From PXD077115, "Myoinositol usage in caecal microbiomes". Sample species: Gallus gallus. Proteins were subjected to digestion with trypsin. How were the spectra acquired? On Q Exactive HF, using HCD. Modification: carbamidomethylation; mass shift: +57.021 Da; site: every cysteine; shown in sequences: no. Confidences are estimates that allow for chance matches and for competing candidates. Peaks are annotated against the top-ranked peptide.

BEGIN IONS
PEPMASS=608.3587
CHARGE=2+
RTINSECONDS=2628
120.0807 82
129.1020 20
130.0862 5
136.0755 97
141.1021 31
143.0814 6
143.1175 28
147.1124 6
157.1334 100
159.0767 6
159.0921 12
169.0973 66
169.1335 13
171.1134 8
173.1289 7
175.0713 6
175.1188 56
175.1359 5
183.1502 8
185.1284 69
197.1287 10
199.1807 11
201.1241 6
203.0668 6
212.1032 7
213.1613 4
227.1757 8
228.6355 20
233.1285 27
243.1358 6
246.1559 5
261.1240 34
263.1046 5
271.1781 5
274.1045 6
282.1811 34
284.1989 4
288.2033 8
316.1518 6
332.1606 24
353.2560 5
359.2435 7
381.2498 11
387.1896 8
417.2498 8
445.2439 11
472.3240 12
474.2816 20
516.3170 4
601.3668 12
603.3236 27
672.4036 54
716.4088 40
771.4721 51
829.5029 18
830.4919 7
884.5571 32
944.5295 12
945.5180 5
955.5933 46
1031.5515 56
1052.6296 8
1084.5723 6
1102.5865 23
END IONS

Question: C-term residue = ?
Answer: Arginine, written R.

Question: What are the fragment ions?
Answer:
136.0755 Y immonium
175.1188 y1
233.1285 a2
246.1559 y2
261.1240 b2
282.1811 int(PAL)
284.1989 int(ALV)
332.1606 b3
359.2435 y3
381.2498 int(PALV)
417.2498 a4
445.2439 b4
472.3240 y4
601.3668 y5
672.4036 y6
771.4721 y7
884.5571 y8
955.5933 y9

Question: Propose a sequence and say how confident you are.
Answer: YPALVAELLAR
Posterior probability: 99%
Likely interfering peptide: LASDLLEWIR [z=2] - b2 185.1284, y2 288.2033, b4 387.1896, y3 474.2816, y4 603.3236, y5 716.4088, y8 1031.5515, y9 1102.5865